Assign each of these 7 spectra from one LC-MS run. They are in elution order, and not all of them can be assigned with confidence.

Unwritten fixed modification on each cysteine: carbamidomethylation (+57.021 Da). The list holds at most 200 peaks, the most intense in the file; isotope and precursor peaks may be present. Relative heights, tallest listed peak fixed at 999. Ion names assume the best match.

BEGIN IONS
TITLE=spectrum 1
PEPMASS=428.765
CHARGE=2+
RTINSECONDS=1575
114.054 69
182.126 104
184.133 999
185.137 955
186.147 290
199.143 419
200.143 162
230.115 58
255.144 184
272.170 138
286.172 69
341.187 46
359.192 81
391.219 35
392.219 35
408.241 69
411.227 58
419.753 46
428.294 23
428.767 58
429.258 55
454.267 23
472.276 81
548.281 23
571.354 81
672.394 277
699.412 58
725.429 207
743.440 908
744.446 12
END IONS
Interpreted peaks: none
Best hit: no confident match

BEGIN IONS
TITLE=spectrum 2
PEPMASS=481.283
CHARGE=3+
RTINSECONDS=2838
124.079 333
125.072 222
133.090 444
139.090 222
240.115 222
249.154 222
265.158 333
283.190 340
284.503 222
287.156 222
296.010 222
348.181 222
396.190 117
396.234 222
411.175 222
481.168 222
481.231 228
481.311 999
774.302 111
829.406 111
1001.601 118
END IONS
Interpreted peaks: none
Best hit: no reliable match

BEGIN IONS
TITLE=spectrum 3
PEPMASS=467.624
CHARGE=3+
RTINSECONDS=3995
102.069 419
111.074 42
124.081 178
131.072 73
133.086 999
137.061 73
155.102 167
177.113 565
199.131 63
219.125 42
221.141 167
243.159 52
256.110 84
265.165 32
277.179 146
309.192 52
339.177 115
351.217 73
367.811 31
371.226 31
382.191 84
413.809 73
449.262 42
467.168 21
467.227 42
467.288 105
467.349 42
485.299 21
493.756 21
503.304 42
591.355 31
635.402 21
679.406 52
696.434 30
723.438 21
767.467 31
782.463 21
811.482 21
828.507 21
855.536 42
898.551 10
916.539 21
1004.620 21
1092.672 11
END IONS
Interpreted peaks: none
Best hit: no peptide assigned

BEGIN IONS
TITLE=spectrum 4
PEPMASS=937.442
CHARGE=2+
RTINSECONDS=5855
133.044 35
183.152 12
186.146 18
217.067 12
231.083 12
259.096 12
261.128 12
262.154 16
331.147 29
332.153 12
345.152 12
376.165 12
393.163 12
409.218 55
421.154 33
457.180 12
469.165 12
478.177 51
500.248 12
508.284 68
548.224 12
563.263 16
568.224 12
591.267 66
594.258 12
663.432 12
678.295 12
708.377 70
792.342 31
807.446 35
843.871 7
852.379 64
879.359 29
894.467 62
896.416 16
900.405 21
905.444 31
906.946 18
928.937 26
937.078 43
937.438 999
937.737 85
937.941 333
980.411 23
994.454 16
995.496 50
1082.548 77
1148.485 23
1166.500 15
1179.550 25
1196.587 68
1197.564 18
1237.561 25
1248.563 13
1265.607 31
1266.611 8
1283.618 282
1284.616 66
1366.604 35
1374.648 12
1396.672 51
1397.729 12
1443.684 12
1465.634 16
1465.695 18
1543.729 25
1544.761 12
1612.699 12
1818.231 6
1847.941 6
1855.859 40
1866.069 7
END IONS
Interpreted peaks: {"937.44": "precursor^2", "937.94": "precursor^2 M+1", "1283.62": "y_12", "1082.55": "y_10", "708.38": "y_6", "1196.59": "y_11", "508.28": "y_4", "1284.62": "y_12 M+1", "591.27": "b_5", "852.38": "y_15^2", "894.47": "y_8", "409.22": "y_3", "478.18": "b_4", "995.50": "y_9", "1366.60": "b_13", "133.04": "imm(C(cam))", "807.45": "y_7", "421.15": "internal CM[Oxidation]I", "792.34": "b_7", "1265.61": "y_12-H2O", "905.44": "precursor-CH4SO^2", "331.15": "b_3", "879.36": "b_8", "928.94": "precursor-NH3^2", "1179.55": "y_11-NH3", "1237.56": "b_12", "1543.73": "y_14", "980.41": "b_9", "1148.49": "b_11-H2O", "1465.70": "b_14", "262.15": "y_2", "563.26": "a_5", "1166.50": "b_11", "261.13": "internal M[Oxidation]I", "332.15": "b_3 M+1", "678.30": "b_6", "1266.61": "y_12-H2O M+1", "843.87": "y_15-NH3^2"}
Best hit: AVCM[Oxidation]ISNSTSVAEVFSR (prob. 99%)
Mods: oxidation on M4
Order not shown by the fragments: A1-V2, S16-R17

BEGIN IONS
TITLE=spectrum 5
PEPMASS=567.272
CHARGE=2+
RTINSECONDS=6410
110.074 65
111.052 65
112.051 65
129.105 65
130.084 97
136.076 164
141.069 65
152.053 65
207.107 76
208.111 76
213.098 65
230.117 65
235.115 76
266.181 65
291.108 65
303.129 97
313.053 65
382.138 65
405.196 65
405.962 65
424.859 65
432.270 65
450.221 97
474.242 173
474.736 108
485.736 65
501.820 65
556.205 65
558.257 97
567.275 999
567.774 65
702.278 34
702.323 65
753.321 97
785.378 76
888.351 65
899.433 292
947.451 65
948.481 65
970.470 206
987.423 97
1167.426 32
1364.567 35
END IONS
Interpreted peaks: {"899.43": "y_7", "970.47": "y_8", "136.08": "imm(Y)", "130.08": "y_1-NH3", "450.22": "y_7^2", "558.26": "precursor-H2O^2", "987.42": "b_8", "207.11": "a_2", "785.38": "y_6", "485.74": "y_8^2", "556.21": "b_5-NH3", "888.35": "b_7", "702.28": "b_6"}
Best hit: YANSHEWVK (prob. 90%)
Mods: none
Order not shown by the fragments: S4-E6

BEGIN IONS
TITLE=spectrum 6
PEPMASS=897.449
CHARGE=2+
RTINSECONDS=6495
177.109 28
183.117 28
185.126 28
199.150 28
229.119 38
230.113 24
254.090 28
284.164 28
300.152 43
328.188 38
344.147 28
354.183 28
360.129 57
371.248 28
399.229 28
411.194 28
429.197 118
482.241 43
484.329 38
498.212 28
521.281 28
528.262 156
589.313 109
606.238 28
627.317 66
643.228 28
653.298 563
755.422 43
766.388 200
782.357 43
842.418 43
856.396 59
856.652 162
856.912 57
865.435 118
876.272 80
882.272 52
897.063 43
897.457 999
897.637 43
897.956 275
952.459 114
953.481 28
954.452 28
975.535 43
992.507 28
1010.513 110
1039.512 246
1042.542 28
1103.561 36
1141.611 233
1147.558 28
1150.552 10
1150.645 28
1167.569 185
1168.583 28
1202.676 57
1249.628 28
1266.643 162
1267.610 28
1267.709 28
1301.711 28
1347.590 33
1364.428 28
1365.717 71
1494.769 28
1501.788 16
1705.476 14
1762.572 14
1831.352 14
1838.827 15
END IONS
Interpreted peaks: {"897.46": "precursor^2", "653.30": "y_5", "897.96": "precursor^2 M+1", "1039.51": "y_9", "1141.61": "b_11", "766.39": "y_6", "1167.57": "y_10", "1266.64": "y_11", "528.26": "b_5", "429.20": "b_4", "865.44": "y_7", "1010.51": "b_10-H2O", "1365.72": "y_12", "300.15": "b_3", "842.42": "b_8", "229.12": "b_2", "328.19": "internal EVV", "411.19": "b_4-H2O", "1168.58": "y_10 M+1", "1249.63": "y_11-NH3", "1301.71": "y_12-CH4SO", "1494.77": "y_13", "1501.79": "y_14-CH4SO", "1150.55": "y_10-NH3"}
Best hit: EVAEVVQSSVLPDM[Oxidation]FK (prob. 99%)
Mods: oxidation on M14
Order not shown by the fragments: E1-V2, P12-K16

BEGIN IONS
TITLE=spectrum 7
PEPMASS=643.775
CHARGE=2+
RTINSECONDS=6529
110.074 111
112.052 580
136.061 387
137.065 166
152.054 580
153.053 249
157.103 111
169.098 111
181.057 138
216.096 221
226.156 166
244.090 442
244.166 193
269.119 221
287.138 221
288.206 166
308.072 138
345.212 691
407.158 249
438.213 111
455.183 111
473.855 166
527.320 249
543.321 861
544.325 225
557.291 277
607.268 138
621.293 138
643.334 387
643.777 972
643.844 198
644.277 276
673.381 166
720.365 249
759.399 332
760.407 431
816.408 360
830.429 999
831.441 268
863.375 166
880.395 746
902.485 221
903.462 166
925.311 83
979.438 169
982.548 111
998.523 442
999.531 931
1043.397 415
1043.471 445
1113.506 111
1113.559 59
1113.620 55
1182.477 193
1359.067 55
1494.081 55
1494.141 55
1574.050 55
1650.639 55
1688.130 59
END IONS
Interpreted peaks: {"643.78": "precursor^2", "880.40": "y_7", "345.21": "y_3", "1043.47": "y_8", "244.09": "b_2", "1043.40": "b_8", "644.28": "precursor^2 M+1", "407.16": "b_3", "720.37": "y_6", "216.10": "a_2", "244.17": "y_2", "226.16": "y_2-H2O", "863.38": "y_7-NH3", "925.31": "b_7-NH3"}
Best hit: NEYCM[Oxidation]EVTPK (prob. 99%)
Mods: oxidation on M5
Order not shown by the fragments: N1-E2, M5-V7, P9-K10

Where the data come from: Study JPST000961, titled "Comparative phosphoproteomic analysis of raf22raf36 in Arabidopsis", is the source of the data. The biological source of the sample is Arabidopsis thaliana. The proteins were cleaved with trypsin. Instrument: TripleTOF 5600.